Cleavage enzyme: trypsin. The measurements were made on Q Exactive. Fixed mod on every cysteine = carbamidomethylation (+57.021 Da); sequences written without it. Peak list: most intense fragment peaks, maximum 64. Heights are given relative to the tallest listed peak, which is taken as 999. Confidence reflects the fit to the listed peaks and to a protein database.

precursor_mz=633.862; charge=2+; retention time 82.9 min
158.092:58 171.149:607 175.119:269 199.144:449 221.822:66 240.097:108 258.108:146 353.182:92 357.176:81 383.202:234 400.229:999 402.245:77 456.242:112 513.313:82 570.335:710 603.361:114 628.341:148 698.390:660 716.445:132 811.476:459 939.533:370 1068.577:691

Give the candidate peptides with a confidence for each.
- VVEQLQGLPQR, confident, 99%

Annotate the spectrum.
400.23 -> y3, 570.34 -> y5, 1068.58 -> y9, 698.39 -> y6, 171.15 -> a2, 811.48 -> y7, 199.14 -> b2, 939.53 -> y8, 175.12 -> y1, 383.20 -> y3-NH3, 258.11 -> int(EQ), 456.24 -> b4, 240.10 -> int(EQ-H2O), 513.31 -> y4, 357.18 -> int(VEQ), 158.09 -> y1-NH3